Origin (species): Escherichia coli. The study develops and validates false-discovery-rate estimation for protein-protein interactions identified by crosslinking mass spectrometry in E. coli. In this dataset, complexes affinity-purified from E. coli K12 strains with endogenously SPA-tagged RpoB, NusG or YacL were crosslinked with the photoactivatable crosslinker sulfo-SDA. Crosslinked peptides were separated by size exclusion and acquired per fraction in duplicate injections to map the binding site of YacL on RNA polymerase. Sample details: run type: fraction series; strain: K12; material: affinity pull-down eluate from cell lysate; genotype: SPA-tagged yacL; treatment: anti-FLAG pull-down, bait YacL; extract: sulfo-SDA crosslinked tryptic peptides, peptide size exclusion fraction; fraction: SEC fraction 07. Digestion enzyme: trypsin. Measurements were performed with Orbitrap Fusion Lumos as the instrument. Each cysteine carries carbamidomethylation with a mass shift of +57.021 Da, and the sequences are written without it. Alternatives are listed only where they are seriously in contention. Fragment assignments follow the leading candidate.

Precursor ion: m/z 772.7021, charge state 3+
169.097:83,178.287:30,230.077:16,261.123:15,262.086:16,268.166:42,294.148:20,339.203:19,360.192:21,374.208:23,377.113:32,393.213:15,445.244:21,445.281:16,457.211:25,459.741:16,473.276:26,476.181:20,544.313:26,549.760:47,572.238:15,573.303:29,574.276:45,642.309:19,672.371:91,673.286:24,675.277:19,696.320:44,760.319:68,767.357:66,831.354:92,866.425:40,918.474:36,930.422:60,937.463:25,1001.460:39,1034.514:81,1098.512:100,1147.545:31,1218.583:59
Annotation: y2 +M(+15.99)K 294.148, y3 +Y 457.211, y4 +D 572.238, y5 +T 673.286, y6 +S 760.319, y7 +A 831.354, y8 +V 930.422, y9 +A 1001.460, y10 +P 1098.512, y10²⁺ 549.760, b3 +VPY 360.192, b4 +I 473.276, b5 +A 544.313, b6 +Q 672.371, b8 +VM(+15.99) 918.474, b10 +ND 1147.545, b11 +A 1218.583, y3-CH4SO 393.213, y6-CH4SO 696.320, y7-CH4SO 767.357, y8-CH4SO 866.425, y9-CH4SO 937.463, y10-CH4SO 1034.514, a4 445.281, internal AP 169.097, internal ND 230.077, internal PY 261.123, internal M(+15.99)N 262.086, internal PAV 268.166, internal APAV 339.203, internal PYI 374.208, internal M(+15.99)ND 377.113, internal PYIA 445.244, internal VM(+15.99)ND 476.181, internal PYIAQ 573.303
Potential peptides:
* VPYIAQVM(+15.99)NDAPAVASTDYM(+15.99)K (99%)
Molecular formula: C101H158N24O34S2
Theoretical neutral mass: 2315.0814 Da
Intensity explained: 91%
Cleavages seen: 15 of 20
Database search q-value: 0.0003
Source protein: Pyruvate dehydrogenase E1 component (aceE, P0AFG9)
Residues: 786-806
Taxon: Escherichia coli
Order not fixed by the main ion series: V1-Y3, V7-M8, N9-D10, M20-K21